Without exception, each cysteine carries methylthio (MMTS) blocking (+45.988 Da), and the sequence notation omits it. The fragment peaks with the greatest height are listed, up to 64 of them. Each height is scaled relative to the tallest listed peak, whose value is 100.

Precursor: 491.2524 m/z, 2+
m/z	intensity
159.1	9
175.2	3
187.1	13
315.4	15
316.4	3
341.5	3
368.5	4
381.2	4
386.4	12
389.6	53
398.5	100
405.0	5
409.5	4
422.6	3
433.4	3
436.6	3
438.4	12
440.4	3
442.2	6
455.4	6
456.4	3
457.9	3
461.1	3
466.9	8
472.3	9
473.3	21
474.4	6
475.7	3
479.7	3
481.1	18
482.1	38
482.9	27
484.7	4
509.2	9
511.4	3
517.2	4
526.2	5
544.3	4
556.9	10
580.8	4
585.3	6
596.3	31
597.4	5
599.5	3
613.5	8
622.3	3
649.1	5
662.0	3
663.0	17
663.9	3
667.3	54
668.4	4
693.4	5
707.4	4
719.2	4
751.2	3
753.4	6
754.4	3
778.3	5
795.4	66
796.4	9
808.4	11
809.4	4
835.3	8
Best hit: SVQASAYQK - near certain, 99%
PTMs: none
Chemical formula: C42H68N12O15
Monoisotopic mass: 980.4927 Da
Share of listed intensity explained: 60%
Cleavages seen: 7 of 8
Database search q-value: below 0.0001
From protein: Ig-like domain-containing protein (BEMITA_LOCUS3583, A0A9P0EYA0)
Residues: 1033-1041
Precursor neutral mass: 980.490 Da
Order taken from the database: S1-V2
Peak labels: y(3) = 438.4, y(4) = 509.2, y(5) = 596.3, y(6) = 667.3, y(7) = 795.4, y(7)++ = 398.5, b(2) = 187.1, b(3) = 315.4, b(4) = 386.4, b(5) = 473.3, b(6) = 544.3, b(7) = 707.4, b(8) = 835.3, y(7)-NH3 = 778.3, b(6)-H2O = 526.2, a(2) = 159.1, precursor-H2O++ = 482.1, b(5) 13C = 474.4, y(5) 13C = 597.4, y(6) 13C = 668.4, y(7) 13C = 796.4

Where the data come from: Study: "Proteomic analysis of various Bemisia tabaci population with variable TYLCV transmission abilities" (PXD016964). The biological material was derived from Bemisia tabaci. The sample: material: whole adult insects; medium: cotton seedlings. Proteins were digested with trypsin. Instrument used: LTQ Orbitrap Velos. Fragments were measured at unit resolution, so match them within 0.5 m/z.